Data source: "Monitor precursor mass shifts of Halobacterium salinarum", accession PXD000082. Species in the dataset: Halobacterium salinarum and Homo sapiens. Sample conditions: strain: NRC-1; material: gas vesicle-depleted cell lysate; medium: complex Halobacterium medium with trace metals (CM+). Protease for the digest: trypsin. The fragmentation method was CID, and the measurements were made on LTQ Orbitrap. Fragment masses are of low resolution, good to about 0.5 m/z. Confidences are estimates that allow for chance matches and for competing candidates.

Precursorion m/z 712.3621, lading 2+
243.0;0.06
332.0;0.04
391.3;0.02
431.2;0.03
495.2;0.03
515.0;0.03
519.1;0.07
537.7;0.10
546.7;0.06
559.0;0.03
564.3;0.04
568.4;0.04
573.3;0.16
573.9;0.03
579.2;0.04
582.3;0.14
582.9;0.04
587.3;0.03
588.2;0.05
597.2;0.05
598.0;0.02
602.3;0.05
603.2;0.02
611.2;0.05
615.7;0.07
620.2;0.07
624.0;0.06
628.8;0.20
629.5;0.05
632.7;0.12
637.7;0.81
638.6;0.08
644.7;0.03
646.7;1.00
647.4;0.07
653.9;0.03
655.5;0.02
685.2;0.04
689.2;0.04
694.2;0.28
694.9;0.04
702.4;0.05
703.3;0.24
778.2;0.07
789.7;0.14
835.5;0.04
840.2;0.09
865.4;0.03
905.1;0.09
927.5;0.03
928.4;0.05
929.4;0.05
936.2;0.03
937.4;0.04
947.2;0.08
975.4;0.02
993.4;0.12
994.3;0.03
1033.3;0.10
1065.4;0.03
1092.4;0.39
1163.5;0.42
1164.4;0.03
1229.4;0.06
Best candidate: GHPVGATGTSQVAEL [confident]
Mods: none; Chemical formula: C60H98N18O22; Calculated mass: 1422.7103 Da; Precursor mass error: -0.5 ppm; Bonds covered: 9 of 14; Species: Halobacterium salinarum; Neutral mass: 1422.710 Da; Peptide ends: one end was not made by the enzyme; Order not shown by the fragments: G1-V4, G5-A6, G8-T9
Ions assigned: 332.0 -> y3; 431.2 -> y4; 905.1 -> y9; 1033.3 -> y11; 519.1 -> b6; 620.2 -> b7; 778.2 -> b9; 865.4 -> b10; 993.4 -> b11; 1092.4 -> b12; 1163.5 -> b13; 582.3 -> b13²⁺; 646.7 -> b14²⁺; 243.0 -> y2-H2O; 602.3 -> b7-H2O; 975.4 -> b11-H2O; 537.7 -> b12-H2O²⁺; 573.3 -> b13-H2O²⁺; 637.7 -> b14-H2O²⁺; 703.3 -> precursor-H2O²⁺; 603.2 -> b7-H2O 13C; 994.3 -> b11 13C; 1164.4 -> b13 13C